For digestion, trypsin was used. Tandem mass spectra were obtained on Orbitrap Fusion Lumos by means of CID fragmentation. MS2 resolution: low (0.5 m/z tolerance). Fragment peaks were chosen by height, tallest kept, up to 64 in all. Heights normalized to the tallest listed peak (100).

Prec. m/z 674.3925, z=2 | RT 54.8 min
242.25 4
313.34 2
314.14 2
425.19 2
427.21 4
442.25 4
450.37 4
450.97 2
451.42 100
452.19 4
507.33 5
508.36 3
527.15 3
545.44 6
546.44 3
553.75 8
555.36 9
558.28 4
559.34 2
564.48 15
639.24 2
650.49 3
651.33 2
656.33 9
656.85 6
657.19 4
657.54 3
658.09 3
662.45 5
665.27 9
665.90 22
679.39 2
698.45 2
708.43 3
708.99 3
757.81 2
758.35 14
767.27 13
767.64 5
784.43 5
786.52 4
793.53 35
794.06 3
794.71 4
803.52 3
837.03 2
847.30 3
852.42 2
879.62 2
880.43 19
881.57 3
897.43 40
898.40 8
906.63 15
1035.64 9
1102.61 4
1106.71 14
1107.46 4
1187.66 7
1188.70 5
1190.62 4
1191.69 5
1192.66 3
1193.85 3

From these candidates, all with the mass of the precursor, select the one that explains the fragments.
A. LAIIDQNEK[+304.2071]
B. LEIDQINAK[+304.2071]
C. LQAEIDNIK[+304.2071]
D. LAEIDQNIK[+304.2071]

C
Matched b and y ion counts: 2 for A, 3 for B, 13 for C and 6 for D.

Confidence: confident
Peak assignments:
451.42 → y1+ +K[+304.2071]
564.48 → y2+ +I
793.53 → y4+ +DN
906.63 → y5+ +I
1035.64 → y6+ +E
1106.71 → y7+ +A
242.25 → b2+ +LQ
313.34 → b3+ +A
442.25 → b4+ +E
555.36 → b5+ +I
784.43 → b7+ +DN
897.43 → b8+ +I
425.19 → b4-NH3+
767.27 → b7-NH3+
880.43 → b8-NH3+
665.27 → p-H2O++
881.57 → b8-NH3+ isotope
898.40 → b8+ isotope